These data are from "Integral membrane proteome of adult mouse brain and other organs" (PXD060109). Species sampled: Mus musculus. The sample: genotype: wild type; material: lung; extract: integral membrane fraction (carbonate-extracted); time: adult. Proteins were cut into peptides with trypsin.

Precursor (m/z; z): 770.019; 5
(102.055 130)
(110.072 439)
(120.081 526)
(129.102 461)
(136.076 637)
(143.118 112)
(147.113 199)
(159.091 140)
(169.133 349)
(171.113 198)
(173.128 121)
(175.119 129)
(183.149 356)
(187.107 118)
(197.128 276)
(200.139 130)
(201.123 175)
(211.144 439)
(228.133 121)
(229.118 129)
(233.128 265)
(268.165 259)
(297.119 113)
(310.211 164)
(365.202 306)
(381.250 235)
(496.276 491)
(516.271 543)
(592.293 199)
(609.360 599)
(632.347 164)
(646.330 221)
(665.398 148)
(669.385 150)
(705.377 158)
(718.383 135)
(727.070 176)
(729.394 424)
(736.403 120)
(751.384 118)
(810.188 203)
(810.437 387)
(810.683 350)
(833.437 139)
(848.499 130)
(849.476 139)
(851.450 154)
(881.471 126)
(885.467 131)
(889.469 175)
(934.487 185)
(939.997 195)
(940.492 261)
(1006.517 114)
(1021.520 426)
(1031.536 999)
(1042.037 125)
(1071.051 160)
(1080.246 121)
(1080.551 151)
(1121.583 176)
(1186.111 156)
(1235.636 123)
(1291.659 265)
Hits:
1. LPVALDPGSKISVVVETVYTHVLHPYPTQITQSEK - confident, 99%
Mods: none | Molecular formula: C176H281N43O53 | Calculated monoisotopic mass: 3845.0615 Da | Backbone bonds with an ion: 18 of 34 | Species: Mus musculus
Assigned peaks:
102.055	immonium E
110.072	immonium H
129.102	y1-H2O
136.076	immonium Y
143.118	internal-VA-CO
147.113	y1
169.133	internal-PV-CO
171.113	internal-VA
173.128	internal-IS-CO
183.149	a2
187.107	internal-SV
197.128	internal-PV
201.123	internal-IS
211.144	b2
229.118	internal-LD
268.165	internal-PVA
310.211	b3
381.250	b4
496.276	internal-PVALD
516.271	y9++
592.293	y5
609.360	b6
646.330	y11++
705.377	y6
833.437	y7
889.469	y15++
934.487	y8
939.997	y16++
940.492	y16++ isotope
1021.520	y17++
1031.536	y9
1071.051	y18++
1121.583	y19++
1186.111	y20++
1235.636	y21++
1291.659	y11